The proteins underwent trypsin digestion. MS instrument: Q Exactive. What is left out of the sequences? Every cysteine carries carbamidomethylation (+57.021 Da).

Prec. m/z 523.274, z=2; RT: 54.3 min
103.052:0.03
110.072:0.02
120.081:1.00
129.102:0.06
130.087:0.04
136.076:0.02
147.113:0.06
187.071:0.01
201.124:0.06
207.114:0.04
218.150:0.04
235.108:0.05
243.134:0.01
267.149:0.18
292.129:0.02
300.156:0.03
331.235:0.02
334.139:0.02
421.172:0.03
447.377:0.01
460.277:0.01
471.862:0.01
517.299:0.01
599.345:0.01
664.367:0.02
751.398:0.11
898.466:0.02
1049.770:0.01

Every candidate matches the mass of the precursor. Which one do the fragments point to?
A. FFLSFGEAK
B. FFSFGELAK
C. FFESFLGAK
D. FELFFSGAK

B - FFSFGELAK.

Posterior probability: 0.99
Peak assignments: 147.11 y1 +K | 218.15 y2 +A | 331.24 y3 +L | 460.28 y4 +E | 517.30 y5 +G | 664.37 y6 +F | 751.40 y7 +S | 898.47 y8 +F | 129.10 y1-18 | 130.09 y1-17 | 201.12 y2-17 | 267.15 a2 | 187.07 GE internal | 207.11 FS-28 internal | 235.11 FS internal | 243.13 EL internal | 292.13 SFG internal | 300.16 GEL internal | 334.14 FGE internal | 421.17 SFGE internal | 120.08 imm F